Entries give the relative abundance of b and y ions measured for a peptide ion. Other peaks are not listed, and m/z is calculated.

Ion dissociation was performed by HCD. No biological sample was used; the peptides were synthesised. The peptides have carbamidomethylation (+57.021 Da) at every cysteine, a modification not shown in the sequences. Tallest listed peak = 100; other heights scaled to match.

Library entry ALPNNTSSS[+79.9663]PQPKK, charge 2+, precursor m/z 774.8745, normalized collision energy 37
(147.113,11.0%) = y1
(185.128,9.0%) = b2
(275.208,8.0%) = y2
(372.261,100.0%) = y3
(597.372,70.0%) = y5
(682.814,21.0%) = y12²⁺
(938.434,22.0%) = y8
(1039.482,15.0%) = y9
(1153.525,11.0%) = y10

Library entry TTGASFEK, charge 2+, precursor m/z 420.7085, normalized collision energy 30
(147.113,29.0%) = y1
(203.103,25.0%) = b2
(276.155,18.0%) = y2
(370.185,3.0%) = y7²⁺
(423.224,14.0%) = y3
(510.256,23.0%) = y4
(581.293,18.0%) = y5
(638.314,100.0%) = y6
(739.362,21.0%) = y7

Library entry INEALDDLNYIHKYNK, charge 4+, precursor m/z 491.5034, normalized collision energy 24
(147.113,4.0%) = y1
(228.134,18.0%) = b2
(261.156,5.0%) = y2
(345.190,1.0%) = y5²⁺
(357.177,21.0%) = b3
(360.526,2.0%) = y8³⁺
(398.221,7.0%) = y9³⁺
(401.732,4.0%) = y6²⁺
(424.219,3.0%) = y3
(428.214,69.0%) = b4
(436.563,12.0%) = y10³⁺
(474.905,17.0%) = y11³⁺
(483.264,24.0%) = y7²⁺
(512.600,6.0%) = y12³⁺
(536.279,2.0%) = y13³⁺
(540.285,100.0%) = y8²⁺
(541.298,32.0%) = b5
(552.314,5.0%) = y4
(579.293,2.0%) = y14³⁺
(596.827,51.0%) = y9²⁺
(606.300,5.0%) = b15³⁺
(617.307,9.0%) = y15³⁺
(654.341,77.0%) = y10²⁺
(656.325,8.0%) = b6
(689.373,11.0%) = y5
(711.854,96.0%) = y11²⁺
(768.396,13.0%) = y12²⁺
(771.352,27.0%) = b7
(802.457,6.0%) = y6
(803.915,22.0%) = y13²⁺
(965.520,2.0%) = y7

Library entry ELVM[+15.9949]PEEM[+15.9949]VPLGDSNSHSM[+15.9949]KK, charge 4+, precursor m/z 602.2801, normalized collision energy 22
(243.134,1.2%) = b2
(439.547,32.9%) = y12³⁺
(472.570,2.4%) = y13³⁺
(489.238,7.3%) = b4
(553.748,6.1%) = y10²⁺
(610.290,4.9%) = y11²⁺
(639.961,13.4%) = y17³⁺
(658.817,100.0%) = y12²⁺
(688.973,3.7%) = y18³⁺
(708.351,6.1%) = y13²⁺
(715.333,1.2%) = b6
(781.869,2.4%) = y14²⁺
(844.376,3.7%) = b7
(846.390,2.4%) = y15²⁺
(991.411,13.4%) = b8
(1090.479,4.9%) = b9

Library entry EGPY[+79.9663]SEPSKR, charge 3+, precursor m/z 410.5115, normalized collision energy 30
(175.119,28.8%) = y1
(244.153,89.8%) = y4²⁺
(303.214,13.6%) = y2
(352.190,8.5%) = y6²⁺
(390.246,49.2%) = y3
(473.705,27.1%) = y7²⁺
(487.299,100.0%) = y4
(522.232,86.4%) = y8²⁺
(550.742,11.9%) = y9²⁺
(614.186,5.1%) = b5
(616.341,5.1%) = y5
(703.373,11.9%) = y6
(946.403,10.2%) = y7

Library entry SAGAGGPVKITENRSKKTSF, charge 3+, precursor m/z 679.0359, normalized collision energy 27
(159.076,25.0%) = b2
(216.098,50.0%) = b3
(484.270,25.0%) = y8²⁺
(817.965,25.0%) = y14²⁺
(846.476,25.0%) = y15²⁺
(874.986,100.0%) = y16²⁺
(939.016,100.0%) = y18²⁺
(939.526,75.0%) = b11

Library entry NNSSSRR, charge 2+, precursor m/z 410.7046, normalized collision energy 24
(175.119,100.0%) = y1
(229.093,61.0%) = b2
(253.146,7.0%) = y4²⁺
(296.662,22.0%) = y5²⁺
(316.125,11.0%) = b3
(353.683,48.0%) = y6²⁺
(418.252,13.0%) = y3
(505.284,28.0%) = y4
(592.316,42.0%) = y5
(646.290,78.0%) = b6

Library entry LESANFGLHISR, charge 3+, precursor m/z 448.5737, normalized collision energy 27
(175.119,11.0%) = y1
(243.134,54.0%) = b2
(256.651,7.0%) = y4²⁺
(262.151,30.0%) = y2
(313.193,3.0%) = y5²⁺
(330.166,4.0%) = b3
(341.703,10.0%) = y6²⁺
(375.235,31.0%) = y3
(415.238,25.0%) = y7²⁺
(472.259,41.0%) = y8²⁺
(507.778,22.0%) = y9²⁺
(512.294,54.0%) = y4
(551.294,100.0%) = y10²⁺
(585.301,3.0%) = b11²⁺
(615.815,26.0%) = y11²⁺
(625.378,18.0%) = y5
(682.399,86.0%) = y6
(829.468,33.0%) = y7
(943.511,21.0%) = y8
(1014.548,3.0%) = y9

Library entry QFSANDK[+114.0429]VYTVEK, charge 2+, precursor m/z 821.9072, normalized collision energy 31
(147.113,40.0%) = y1
(276.155,61.0%) = y2
(363.166,17.0%) = b3
(375.224,49.0%) = y3
(476.271,76.0%) = y4
(605.309,14.0%) = y9²⁺
(639.335,100.0%) = y5
(684.344,19.0%) = y11²⁺
(738.403,66.0%) = y6
(980.541,35.0%) = y7
(1095.568,41.0%) = y8
(1209.611,38.0%) = y9
(1280.648,16.0%) = y10
(1367.680,51.0%) = y11

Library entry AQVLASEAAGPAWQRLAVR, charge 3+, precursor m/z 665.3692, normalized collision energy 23
(200.103,45.0%) = b2
(299.171,32.0%) = b3
(412.255,9.0%) = b4
(483.293,8.0%) = b5
(548.822,4.0%) = y9²⁺
(570.325,2.0%) = b6
(577.333,18.0%) = y10²⁺
(612.852,11.0%) = y11²⁺
(648.370,17.0%) = y12²⁺
(699.367,1.0%) = b7
(712.891,14.0%) = y13²⁺
(756.408,55.0%) = y14²⁺
(770.404,2.0%) = b8
(791.926,76.0%) = y15²⁺
(841.441,3.0%) = b9
(848.468,100.0%) = y16²⁺
(898.002,96.0%) = y17²⁺

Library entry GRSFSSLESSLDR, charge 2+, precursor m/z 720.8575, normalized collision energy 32
(175.119,100.0%) = y1
(214.130,16.0%) = b2
(290.146,5.0%) = y2
(301.162,6.0%) = b3
(368.193,1.0%) = b7²⁺
(403.230,3.0%) = y3
(432.714,3.0%) = b8²⁺
(448.230,3.0%) = b4
(490.262,6.0%) = y4
(535.262,4.0%) = b5
(577.294,36.0%) = y5
(622.294,5.0%) = b6
(692.347,3.0%) = y12²⁺
(706.337,33.0%) = y6
(735.378,8.0%) = b7
(819.421,11.0%) = y7
(864.421,25.0%) = b8
(906.453,16.0%) = y8
(951.453,5.0%) = b9
(993.485,25.0%) = y9
(1038.485,9.0%) = b10
(1140.553,11.0%) = y10
(1151.569,6.0%) = b11
(1227.585,25.0%) = y11
(1266.596,55.0%) = b12